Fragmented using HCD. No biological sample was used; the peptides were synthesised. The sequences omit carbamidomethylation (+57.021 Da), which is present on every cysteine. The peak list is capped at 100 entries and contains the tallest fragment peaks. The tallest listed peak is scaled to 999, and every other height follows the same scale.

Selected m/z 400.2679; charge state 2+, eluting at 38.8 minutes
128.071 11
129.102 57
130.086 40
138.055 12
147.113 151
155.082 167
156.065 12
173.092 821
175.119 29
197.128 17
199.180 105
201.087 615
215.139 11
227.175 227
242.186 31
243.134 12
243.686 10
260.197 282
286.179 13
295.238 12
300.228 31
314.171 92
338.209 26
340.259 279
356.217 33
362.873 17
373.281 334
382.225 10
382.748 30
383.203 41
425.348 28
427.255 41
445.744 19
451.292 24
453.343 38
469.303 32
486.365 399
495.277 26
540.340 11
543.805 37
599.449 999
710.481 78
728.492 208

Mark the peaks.
147.113 y1
260.197 y2
373.281 y3
486.365 y4
243.686 y4^2
599.449 y5
300.228 y5^2
728.492 y6
201.087 b2
314.171 b3
427.255 b4
540.340 b5
129.102 y1-H2O
130.086 y1-NH3
242.186 y2-H2O
710.481 y6-H2O
173.092 a2
286.179 a3
199.180 II-CO internal
215.139 EI-CO internal
227.175 II internal
243.134 EI internal
338.209 EII-H2O internal
340.259 IIL internal
356.217 EII internal
453.343 IILL internal
469.303 EIIL internal

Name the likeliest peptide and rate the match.
AEIILLK
Match probability: 99%

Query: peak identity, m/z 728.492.
The signal at m/z 728.492 corresponds to y6, namely the last 6 residues (EIILLK), charge 1+.